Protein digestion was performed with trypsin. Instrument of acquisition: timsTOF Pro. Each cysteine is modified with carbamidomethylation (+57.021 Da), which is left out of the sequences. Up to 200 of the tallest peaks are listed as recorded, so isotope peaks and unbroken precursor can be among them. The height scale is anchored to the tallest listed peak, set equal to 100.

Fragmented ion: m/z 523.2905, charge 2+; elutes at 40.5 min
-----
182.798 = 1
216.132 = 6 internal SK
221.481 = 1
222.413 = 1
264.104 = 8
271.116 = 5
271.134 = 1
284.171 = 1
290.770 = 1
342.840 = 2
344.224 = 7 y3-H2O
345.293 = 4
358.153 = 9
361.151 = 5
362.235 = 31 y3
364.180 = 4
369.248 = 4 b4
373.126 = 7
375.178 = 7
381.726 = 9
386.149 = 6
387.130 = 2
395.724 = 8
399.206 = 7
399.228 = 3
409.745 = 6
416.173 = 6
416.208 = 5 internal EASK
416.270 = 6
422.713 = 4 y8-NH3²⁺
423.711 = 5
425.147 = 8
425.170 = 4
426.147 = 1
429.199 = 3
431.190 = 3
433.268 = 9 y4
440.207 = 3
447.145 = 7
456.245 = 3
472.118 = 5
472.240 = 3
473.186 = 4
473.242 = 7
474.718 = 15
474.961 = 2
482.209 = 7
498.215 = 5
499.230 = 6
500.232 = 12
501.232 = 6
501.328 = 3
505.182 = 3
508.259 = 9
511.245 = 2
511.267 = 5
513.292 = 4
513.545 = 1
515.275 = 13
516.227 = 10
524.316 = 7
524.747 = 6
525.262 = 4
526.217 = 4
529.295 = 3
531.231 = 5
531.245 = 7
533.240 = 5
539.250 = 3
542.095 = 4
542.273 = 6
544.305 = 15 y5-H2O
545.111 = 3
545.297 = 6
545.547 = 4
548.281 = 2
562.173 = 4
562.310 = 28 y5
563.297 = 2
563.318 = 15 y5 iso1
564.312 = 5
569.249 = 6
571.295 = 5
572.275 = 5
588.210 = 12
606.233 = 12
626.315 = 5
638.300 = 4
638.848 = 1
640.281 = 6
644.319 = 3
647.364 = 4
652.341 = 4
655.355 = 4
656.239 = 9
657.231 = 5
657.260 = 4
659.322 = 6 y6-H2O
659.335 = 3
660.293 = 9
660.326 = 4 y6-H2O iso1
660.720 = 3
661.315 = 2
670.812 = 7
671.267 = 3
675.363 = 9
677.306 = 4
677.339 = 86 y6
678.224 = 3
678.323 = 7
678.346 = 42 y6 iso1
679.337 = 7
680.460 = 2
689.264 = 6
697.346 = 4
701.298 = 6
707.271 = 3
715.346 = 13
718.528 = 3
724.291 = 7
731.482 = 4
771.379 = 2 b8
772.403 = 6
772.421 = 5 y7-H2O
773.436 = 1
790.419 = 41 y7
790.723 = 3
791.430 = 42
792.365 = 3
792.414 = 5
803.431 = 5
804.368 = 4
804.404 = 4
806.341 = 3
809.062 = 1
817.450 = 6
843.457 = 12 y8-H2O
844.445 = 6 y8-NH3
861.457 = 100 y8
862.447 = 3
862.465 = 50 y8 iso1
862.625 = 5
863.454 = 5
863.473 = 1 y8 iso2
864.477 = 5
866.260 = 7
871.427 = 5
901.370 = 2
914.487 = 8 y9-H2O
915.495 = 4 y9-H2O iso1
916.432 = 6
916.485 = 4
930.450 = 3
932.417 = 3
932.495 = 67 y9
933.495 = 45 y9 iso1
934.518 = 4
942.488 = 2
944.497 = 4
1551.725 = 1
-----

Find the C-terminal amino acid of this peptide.
That is lysine (K).

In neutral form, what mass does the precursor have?
With 1.00728 as the proton mass, (m/z − 1.00728) × 2 = 1044.566 Da.

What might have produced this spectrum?
#1 LAAIDEASKK - firm, 99%

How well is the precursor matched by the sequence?
Using the theoretical m/z of 523.2980, one obtains an error of -14.4 ppm.

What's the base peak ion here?
Peak at m/z 861.457, assigned y8: the last 8 residues (AIDEASKK), charge 1+.